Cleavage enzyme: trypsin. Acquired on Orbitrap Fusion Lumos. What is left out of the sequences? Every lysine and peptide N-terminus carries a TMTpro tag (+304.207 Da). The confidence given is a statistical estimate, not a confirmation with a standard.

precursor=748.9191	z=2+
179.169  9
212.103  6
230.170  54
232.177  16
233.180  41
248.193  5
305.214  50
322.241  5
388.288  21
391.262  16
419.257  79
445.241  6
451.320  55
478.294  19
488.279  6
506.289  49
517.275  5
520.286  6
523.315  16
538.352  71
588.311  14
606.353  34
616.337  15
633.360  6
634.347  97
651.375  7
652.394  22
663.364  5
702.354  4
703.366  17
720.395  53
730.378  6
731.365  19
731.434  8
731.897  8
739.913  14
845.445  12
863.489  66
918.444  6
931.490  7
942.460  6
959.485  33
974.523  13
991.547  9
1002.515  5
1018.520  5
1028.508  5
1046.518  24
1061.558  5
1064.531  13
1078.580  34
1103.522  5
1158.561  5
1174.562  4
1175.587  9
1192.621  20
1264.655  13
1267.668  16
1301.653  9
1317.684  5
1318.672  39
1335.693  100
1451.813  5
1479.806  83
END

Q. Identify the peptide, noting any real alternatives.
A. NSQNPNSK
Certainty: very high, 99%
Could also be: -

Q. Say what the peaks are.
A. b3 at 634.347, b1 at 419.257, y2 at 538.352, y5 at 863.489, y1 at 451.320, cleaved tag at 305.214, b2 at 506.289, y7 at 1078.580, a3 at 606.353, b6 at 959.485, b7 at 1046.518, y3 at 652.394, a2 at 478.294, b4-17 at 731.365, a1 at 391.262, b3-18 at 616.337, parent-18(2+) at 739.913, y6-17 at 974.523, b5 at 845.445, y6 at 991.547, y4-18 at 731.434, a6 at 931.490, int. NP at 212.103, b2-18 at 488.279, b6-17 at 942.460, b4-18 at 730.378, y7-17 at 1061.558, a7 at 1018.520, b7-18 at 1028.508

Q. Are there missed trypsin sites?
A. The peptide contains none.